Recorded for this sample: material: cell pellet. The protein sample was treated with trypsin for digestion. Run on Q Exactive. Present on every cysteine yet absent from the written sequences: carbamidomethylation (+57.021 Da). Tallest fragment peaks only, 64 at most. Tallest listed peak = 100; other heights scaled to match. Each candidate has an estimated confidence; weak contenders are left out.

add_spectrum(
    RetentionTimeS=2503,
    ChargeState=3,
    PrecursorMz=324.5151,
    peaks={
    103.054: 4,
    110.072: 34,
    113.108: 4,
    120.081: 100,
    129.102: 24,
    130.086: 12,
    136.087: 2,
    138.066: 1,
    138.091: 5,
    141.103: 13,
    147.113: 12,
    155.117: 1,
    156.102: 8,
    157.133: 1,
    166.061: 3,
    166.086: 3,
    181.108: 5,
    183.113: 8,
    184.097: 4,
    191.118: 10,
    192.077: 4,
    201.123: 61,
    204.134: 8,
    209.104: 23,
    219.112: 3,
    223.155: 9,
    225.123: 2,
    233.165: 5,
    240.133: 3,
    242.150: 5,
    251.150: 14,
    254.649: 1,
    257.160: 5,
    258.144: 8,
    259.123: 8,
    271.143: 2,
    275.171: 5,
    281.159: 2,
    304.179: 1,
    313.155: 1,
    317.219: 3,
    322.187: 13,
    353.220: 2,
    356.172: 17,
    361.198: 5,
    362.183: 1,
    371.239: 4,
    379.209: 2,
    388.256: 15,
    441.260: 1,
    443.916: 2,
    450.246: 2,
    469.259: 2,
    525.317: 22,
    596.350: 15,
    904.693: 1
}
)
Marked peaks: y1 = 147.113 | y2 = 275.171 | y2²⁺ = 138.091 | y3 = 388.256 | y4 = 525.317 | y5 = 596.350 | y1-H2O = 129.102 | y1-NH3 = 130.086 | y2-H2O = 257.160 | y2-NH3 = 258.144 | y4-NH3²⁺ = 254.649 | a2 = 201.123 | internal AH-CO = 181.108 | internal FA-CO = 191.118 | internal AH = 209.104 | internal FA = 219.112 | internal HL-CO = 223.155 | internal LQ = 242.150 | internal HL = 251.150 | internal AHL = 322.187 | internal FAH = 356.172 | internal HLQ = 379.209 | internal AHLQ = 450.246 | internal LFAH = 469.259 | H immonium = 110.072 | F immonium = 120.081
Peptide call: DLFAHLQK (confidence 98%)
PTMs: none
Theoretical neutral mass: 970.5236 Da
Error: -0.1 ppm
Share of listed intensity explained: 79%
Neutral mass: 970.523 Da